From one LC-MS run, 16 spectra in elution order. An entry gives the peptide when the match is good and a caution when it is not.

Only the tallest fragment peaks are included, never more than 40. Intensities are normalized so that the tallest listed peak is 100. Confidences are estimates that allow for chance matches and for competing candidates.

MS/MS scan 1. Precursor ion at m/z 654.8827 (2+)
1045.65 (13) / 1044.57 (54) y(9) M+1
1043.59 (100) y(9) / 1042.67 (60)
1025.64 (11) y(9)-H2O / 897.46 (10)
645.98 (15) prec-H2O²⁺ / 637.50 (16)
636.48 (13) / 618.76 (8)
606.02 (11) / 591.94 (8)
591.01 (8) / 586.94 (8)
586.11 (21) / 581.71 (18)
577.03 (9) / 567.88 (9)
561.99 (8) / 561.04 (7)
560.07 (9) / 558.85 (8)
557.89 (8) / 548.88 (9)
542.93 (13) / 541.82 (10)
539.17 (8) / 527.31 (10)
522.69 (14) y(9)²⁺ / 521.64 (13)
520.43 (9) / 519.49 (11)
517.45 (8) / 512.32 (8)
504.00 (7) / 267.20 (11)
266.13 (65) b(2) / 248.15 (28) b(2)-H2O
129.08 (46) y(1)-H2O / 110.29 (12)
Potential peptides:
  HKPKATKEQ[+0.9840]LK | 0.60
  HKPKATKEQLK as its M+1 isotope | 0.05
Deamidation and a 13C precursor both add about 1 Da.

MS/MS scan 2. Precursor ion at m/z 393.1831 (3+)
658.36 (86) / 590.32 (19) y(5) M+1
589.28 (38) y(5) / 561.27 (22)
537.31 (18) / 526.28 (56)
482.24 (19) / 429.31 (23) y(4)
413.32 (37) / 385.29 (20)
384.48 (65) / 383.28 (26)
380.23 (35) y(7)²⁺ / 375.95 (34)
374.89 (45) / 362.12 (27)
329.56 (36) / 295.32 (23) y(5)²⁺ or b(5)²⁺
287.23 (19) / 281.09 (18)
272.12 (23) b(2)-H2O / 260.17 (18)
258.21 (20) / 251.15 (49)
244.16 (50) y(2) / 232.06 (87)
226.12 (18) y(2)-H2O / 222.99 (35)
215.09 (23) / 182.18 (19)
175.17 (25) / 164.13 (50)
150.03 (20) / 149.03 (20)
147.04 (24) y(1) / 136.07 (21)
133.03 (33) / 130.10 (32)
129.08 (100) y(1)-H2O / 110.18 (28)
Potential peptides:
  EC[+57.0215]EAVC[+57.0215]GKPK | 0.85
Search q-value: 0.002
Order taken from the database: E1-E3, A4-V5, G7-K8

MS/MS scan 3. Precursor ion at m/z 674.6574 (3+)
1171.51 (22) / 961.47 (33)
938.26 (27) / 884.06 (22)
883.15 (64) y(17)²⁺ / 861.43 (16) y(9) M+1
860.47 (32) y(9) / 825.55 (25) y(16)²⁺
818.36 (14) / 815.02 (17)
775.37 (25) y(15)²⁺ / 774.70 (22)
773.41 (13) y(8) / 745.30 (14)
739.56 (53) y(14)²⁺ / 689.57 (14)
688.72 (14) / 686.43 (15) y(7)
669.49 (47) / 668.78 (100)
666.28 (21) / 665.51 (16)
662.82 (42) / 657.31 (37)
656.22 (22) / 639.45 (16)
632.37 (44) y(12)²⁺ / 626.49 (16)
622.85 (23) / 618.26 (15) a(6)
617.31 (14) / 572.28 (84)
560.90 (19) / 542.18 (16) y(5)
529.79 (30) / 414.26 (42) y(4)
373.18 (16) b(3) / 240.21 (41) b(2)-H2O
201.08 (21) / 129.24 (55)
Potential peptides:
  EKDTATLNC[+57.0215]Q[+0.9840]SSGSKPAAR | 0.60
  EKDTATLN[+0.9840]C[+57.0215]QSSGSKPAAR | 0.35
The peaks do not settle the modification site.
Protein match: Cell adhesion molecule 3 (CADM3, Q8N126)

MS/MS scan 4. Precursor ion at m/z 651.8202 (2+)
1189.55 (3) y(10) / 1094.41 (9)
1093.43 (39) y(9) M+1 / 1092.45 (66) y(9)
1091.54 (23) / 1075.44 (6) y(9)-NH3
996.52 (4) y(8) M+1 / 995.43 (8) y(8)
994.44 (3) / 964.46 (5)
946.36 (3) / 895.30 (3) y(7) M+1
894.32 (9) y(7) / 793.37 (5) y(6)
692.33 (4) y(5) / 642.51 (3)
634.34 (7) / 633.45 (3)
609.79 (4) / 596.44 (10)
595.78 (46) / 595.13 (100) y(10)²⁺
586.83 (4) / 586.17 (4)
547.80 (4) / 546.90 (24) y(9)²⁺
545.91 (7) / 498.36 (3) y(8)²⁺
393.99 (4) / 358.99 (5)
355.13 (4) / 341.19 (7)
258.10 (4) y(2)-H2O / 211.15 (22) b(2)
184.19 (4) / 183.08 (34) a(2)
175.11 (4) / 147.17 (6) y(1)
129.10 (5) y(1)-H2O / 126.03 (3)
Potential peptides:
  LPPTTTC[+57.0215]QQQ[+0.9840]K | 0.45
  LPPTTTC[+57.0215]QQ[+0.9840]QK | 0.25
  LPPTTTC[+57.0215]Q[+0.9840]QQK | 0.25
The peaks do not settle the modification site.
Protein match: Complement factor B (CFB, P00751)

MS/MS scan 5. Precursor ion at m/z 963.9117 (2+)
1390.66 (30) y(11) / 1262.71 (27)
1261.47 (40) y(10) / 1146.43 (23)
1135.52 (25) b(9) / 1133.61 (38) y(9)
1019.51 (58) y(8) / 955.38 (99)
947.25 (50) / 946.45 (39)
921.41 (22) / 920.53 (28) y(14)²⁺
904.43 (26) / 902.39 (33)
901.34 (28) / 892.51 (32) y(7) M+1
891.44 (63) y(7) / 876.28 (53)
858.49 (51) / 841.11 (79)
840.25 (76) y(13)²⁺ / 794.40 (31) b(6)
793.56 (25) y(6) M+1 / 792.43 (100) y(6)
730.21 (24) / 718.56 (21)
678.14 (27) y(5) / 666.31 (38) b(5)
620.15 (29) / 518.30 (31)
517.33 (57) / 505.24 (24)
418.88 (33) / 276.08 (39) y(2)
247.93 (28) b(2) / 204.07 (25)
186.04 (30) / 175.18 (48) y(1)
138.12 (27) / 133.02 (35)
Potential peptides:
  SC[+57.0215]C[+57.0215]EEQNKVNC[+57.0215]LQ[+0.9840]TR | 0.95
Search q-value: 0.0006
Protein match: Afamin (AFM, P43652)
Order taken from the database: C3-E4, C11-Q13

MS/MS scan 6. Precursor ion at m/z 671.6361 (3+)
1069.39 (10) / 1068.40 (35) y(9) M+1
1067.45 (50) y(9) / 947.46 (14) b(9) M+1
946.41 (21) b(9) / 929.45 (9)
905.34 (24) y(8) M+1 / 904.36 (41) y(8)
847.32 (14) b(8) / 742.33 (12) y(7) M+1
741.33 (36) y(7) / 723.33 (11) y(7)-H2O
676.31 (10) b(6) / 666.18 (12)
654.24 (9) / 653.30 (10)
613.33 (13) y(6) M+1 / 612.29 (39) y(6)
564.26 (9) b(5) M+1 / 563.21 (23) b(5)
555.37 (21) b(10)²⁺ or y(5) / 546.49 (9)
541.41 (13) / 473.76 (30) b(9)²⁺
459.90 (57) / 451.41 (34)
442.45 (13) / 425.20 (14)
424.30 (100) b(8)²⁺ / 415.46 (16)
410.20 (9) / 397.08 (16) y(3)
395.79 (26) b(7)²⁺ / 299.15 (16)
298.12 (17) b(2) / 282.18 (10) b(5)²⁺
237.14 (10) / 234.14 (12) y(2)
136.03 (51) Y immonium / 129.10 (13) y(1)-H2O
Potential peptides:
  C[+57.0215]HAGHLNGVYYQ[+0.9840]GGTYSK | 0.95
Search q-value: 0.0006
Protein match: Fibrinogen gamma chain (FGG, P02679)
Order taken from the database: C1-H2, A3-H5, G13-T15, S17-K18

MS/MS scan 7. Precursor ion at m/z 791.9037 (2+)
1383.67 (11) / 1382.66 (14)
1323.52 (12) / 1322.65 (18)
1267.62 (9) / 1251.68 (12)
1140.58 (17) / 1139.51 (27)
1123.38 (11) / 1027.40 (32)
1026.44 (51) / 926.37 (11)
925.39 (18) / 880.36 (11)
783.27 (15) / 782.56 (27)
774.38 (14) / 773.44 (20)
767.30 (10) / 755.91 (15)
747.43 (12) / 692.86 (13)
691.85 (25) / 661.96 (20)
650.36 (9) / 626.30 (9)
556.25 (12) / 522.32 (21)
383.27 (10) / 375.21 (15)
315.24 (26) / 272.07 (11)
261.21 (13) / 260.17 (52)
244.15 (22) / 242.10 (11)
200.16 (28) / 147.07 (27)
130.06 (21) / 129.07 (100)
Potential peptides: no confident match

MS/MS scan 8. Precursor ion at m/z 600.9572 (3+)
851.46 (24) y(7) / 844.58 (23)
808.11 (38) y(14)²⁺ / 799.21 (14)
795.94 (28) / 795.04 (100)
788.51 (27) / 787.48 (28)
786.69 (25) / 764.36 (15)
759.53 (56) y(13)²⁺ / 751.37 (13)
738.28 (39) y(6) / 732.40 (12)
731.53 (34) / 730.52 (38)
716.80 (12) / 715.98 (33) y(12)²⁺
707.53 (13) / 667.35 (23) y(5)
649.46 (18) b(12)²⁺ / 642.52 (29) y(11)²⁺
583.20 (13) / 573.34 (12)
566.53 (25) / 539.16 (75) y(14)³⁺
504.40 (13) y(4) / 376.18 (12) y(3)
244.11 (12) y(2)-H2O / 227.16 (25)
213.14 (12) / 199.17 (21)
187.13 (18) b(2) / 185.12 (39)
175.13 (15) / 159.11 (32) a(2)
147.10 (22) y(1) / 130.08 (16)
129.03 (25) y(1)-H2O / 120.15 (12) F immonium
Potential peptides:
  VSPSFSQNCLAYKNDK | 0.99
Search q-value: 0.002
Protein match: Autotaxin (ENPP2, Q13822)
Order taken from the database: V1-S2, S6-C9, N14-D15

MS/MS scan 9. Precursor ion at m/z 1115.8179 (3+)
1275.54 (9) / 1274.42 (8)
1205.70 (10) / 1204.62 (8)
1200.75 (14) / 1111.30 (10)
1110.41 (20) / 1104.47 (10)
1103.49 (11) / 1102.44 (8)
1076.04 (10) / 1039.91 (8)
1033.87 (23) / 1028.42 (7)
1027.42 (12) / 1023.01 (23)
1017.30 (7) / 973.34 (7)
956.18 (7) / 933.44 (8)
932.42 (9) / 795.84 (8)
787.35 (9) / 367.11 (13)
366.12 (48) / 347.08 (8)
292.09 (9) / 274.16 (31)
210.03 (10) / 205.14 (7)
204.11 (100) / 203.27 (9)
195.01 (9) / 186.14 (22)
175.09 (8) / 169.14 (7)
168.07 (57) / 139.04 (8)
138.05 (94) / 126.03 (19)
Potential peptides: no reliable match

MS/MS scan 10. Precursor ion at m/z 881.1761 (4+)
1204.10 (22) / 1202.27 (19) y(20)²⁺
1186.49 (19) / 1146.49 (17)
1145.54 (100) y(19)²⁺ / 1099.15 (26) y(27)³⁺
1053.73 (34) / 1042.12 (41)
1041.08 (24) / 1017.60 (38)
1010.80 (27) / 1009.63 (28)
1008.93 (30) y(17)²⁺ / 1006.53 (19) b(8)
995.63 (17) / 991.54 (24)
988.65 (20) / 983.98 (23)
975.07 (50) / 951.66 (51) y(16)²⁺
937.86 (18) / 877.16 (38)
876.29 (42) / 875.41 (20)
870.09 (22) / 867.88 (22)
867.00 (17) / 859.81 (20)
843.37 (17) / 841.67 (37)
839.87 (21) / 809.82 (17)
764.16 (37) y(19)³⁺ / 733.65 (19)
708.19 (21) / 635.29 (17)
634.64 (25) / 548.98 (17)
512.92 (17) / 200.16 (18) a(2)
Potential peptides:
  NLNEKDYELLC[+57.0215]LDGTRKPVEEYAN[+0.9840]C[+57.0215]HLAR | 0.25
  NLNEKDYELLC[+57.0215]LDGTR[+0.9840]KPVEEYANC[+57.0215]HLAR | 0.05
The peaks do not settle the modification site.

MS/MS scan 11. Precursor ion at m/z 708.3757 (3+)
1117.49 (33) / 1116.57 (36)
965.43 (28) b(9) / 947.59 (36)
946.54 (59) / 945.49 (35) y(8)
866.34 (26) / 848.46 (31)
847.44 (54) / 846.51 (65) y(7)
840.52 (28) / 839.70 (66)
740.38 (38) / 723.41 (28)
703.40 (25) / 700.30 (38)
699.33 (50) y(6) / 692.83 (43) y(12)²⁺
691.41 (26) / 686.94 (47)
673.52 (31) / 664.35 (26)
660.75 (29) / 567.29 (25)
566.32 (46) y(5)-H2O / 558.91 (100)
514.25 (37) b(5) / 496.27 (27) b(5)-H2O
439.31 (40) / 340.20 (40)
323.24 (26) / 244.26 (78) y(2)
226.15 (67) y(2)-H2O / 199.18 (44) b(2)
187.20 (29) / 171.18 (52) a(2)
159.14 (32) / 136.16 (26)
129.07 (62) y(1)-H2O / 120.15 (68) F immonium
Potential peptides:
  VVNNSPQPQ[+0.9840]NVVFDVQIPK | 0.35
  VVNNSPQ[+0.9840]PQNVVFDVQIPK | 0.30
  VVNNSPQPQNVVFDVQ[+0.9840]IPK | 0.15
  VVNNSPQPQN[+0.9840]VVFDVQIPK | 0.10
The peaks do not settle the modification site.
Protein match: Inter-alpha-trypsin inhibitor heavy chain H2 (ITIH2, P19823)

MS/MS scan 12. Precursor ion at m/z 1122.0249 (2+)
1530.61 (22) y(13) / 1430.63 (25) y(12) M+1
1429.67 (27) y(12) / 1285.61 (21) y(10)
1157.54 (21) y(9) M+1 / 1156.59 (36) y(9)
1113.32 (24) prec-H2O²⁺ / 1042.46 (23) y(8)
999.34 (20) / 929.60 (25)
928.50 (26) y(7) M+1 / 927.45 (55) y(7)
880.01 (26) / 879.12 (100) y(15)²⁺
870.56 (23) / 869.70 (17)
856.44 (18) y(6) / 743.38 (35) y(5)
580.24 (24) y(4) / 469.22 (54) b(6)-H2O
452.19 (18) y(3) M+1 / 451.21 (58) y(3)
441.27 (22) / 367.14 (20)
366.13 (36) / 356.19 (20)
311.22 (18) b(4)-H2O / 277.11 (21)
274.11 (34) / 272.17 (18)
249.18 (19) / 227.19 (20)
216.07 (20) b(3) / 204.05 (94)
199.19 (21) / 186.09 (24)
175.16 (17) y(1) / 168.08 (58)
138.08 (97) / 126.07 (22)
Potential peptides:
  GGTLGTPQ[+0.9840]TGSENDALYEYLR | 0.95
Protein match: Tetranectin (CLEC3B, P05452)
Order taken from the database: G1-T3, L4-T6, P7-Q8, G10-S11, Y19-L20

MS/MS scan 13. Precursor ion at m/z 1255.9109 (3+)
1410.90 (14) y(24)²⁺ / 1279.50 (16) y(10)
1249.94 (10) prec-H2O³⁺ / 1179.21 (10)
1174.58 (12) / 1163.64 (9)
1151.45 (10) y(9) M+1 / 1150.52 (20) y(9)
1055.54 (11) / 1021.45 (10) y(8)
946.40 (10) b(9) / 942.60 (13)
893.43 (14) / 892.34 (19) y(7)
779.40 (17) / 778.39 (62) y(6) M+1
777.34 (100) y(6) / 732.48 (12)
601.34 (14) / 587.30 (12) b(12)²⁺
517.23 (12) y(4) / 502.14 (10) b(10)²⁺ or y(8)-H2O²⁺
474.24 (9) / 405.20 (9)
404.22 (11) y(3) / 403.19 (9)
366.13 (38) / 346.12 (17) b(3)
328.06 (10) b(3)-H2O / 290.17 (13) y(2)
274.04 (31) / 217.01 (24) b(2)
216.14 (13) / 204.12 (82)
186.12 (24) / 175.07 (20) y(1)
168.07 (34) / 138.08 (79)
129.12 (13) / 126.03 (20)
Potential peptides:
  SQ[+0.9840]ETGDLDVGGLQETDKIIEVEEEQ[+0.9840]EDPYLNDR | 0.75
  SQETGDLDVGGLQETDKIIEVEEEQ[+0.9840]EDPYLNDR as its M+1 isotope | 0.10

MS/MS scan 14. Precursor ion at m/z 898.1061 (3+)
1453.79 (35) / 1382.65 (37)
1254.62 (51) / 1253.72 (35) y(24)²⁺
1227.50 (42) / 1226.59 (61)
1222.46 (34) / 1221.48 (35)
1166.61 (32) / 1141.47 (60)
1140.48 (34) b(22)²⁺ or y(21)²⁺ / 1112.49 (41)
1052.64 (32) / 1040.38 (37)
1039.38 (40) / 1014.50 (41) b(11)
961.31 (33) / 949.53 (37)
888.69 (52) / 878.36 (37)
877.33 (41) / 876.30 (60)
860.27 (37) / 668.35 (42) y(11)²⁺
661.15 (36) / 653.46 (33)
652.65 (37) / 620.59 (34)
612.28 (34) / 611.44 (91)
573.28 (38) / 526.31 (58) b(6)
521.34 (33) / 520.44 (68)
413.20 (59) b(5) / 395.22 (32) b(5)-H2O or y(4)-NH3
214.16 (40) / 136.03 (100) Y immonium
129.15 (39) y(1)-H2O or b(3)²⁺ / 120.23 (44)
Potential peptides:
  NAAGVISKGSESTGPVTC[+57.0215]RDEYAPPK as its M+1 isotope | 0.30

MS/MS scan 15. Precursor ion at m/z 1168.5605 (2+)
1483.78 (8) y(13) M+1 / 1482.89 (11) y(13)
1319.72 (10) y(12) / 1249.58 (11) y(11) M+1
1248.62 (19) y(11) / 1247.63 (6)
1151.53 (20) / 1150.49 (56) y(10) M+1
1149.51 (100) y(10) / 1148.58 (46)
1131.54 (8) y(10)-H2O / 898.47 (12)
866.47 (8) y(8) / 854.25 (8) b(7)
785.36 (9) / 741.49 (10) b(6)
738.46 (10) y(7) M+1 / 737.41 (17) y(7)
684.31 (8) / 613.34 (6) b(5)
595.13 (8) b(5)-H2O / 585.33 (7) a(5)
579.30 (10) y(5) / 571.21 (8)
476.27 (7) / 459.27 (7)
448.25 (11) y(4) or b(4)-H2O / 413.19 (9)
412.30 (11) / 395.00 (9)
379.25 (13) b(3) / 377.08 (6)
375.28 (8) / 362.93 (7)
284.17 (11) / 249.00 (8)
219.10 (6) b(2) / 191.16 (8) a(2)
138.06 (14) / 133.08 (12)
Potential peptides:
  AFC[+57.0215]SFQIYAVPWQ[+0.9840]GTMTLSK | 0.98
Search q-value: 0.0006
Protein match: Cystatin-C (CST3, P01034)
Order taken from the database: A1-F2, S4-F5, P11-W12, G14-T15, M16-K20

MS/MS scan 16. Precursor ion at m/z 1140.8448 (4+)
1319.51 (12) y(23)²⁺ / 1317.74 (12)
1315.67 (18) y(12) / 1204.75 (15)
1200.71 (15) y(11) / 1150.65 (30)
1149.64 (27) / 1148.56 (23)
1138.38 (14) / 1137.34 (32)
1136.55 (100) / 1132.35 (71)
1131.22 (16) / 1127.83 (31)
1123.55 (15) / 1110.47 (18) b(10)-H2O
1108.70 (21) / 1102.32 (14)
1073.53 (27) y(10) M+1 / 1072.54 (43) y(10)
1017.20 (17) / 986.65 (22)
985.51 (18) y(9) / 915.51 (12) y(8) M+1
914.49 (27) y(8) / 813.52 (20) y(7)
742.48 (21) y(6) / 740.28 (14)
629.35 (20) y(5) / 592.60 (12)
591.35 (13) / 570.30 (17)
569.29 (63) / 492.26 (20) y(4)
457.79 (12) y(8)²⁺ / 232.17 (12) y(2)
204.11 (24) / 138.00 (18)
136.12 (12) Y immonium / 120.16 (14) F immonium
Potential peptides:
  EPTESTQQLNKPEVLEVTLNRPFLFAVYDQSATALHFLGR as its M+1 isotope | 0.80

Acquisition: The sample is from Homo sapiens. CSF (1 mL) taken before anesthetic administration, centrifuged within one hour, stored at -80 °C; label-free LC-MS/MS on an Orbitrap Fusion Lumos. The sample: material: cerebrospinal fluid; clinical group: non-pregnant. Digestion enzyme: trypsin. Fragmentation by HCD; spectra measured on Orbitrap Fusion Lumos. Expect fragment mass errors of up to 0.5 m/z.